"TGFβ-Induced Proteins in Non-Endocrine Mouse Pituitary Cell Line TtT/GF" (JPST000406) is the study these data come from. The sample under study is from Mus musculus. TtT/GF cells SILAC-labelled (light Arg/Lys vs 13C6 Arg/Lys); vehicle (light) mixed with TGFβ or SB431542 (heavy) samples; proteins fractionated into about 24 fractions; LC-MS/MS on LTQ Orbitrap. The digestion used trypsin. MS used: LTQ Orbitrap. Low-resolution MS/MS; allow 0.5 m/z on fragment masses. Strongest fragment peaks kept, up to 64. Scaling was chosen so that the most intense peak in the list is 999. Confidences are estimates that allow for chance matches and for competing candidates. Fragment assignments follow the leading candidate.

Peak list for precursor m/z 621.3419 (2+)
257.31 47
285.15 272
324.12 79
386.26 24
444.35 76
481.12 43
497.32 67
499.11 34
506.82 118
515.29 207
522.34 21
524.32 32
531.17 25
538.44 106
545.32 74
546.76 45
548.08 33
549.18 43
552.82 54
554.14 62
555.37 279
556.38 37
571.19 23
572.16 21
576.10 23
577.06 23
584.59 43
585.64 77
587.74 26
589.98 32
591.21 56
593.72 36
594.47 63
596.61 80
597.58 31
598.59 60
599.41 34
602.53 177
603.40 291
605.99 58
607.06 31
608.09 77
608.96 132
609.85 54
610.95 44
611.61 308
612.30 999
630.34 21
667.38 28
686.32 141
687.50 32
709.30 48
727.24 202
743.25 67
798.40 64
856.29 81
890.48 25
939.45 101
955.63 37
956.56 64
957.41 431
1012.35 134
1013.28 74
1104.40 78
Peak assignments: 444.35 [y4] | 515.29 [y5] | 630.34 [y6] | 743.25 [y7] | 856.29 [y8] | 957.41 [y9] | 1104.40 [y10] | 285.15 [b2] | 386.26 [b3] | 499.11 [b4] | 727.24 [b6] | 798.40 [b7] | 939.45 [y9-H2O] | 481.12 [b4-H2O] | 709.30 [b6-H2O]
Possible sequences:
- HFTILDAPGHK(+6) - near certain, 99%
Mods: a heavy SILAC label on K11
Bond coverage: 7 of 10
Residues whose order the peaks leave open: P8-K11